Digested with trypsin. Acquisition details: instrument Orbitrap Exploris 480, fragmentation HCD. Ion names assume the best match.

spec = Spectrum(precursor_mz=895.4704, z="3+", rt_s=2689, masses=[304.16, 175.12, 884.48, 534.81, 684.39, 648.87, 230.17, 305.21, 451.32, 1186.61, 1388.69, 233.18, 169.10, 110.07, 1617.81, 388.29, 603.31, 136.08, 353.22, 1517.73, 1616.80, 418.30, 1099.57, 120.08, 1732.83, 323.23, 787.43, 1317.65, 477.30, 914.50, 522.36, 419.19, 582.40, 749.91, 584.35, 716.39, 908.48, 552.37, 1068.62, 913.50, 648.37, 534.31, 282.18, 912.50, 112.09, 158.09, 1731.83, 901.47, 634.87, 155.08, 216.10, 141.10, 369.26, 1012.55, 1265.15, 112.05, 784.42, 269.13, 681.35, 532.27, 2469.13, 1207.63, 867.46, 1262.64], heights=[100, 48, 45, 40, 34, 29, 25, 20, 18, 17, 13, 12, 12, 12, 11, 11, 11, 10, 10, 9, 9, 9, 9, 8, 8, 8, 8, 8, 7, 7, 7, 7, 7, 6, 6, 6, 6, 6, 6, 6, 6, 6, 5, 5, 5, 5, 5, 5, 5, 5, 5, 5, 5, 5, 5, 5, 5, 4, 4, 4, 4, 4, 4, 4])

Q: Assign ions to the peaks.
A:
R-NH3 immonium 112.09
internal PA-CO 141.10
y1-NH3 158.09
internal PA 169.10
y1 175.12
internal SQ 216.10
internal PAL 282.18
y2 304.16
tag ion 305.21
internal PALA 353.22
b1++ 369.26
y3 419.19
b3++ 477.30
y4 532.27
b4++ 534.81
b5++ 584.35
y5 603.31
b6++ 648.87
b7++ 684.39
y6 716.39
b8++ 749.91
b9-H2O++ 784.42
y7 787.43
y8-NH3 867.46
y8 884.48
y9 1012.55
b4 1068.62
y10 1099.57
y11 1186.61
y12 1317.65
y13 1388.69
y14 1517.73
y15 1616.80
y15 13C 1617.81
y16 1731.83
y16 13C 1732.83

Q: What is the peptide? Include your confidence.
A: {"[+304.2071]-K[+304.2071]TDDVEAMSSQPALALDER": "secure"}

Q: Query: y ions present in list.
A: y1, y2, y3, y4, y5, y6, y7, y8, y9, y10, y11, y12, y13, y14, y15 and y16.

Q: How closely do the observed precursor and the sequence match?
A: The m/z calculates to 895.4734, so the error is -3.4 ppm.

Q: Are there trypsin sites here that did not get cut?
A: 1 left uncut: after K1.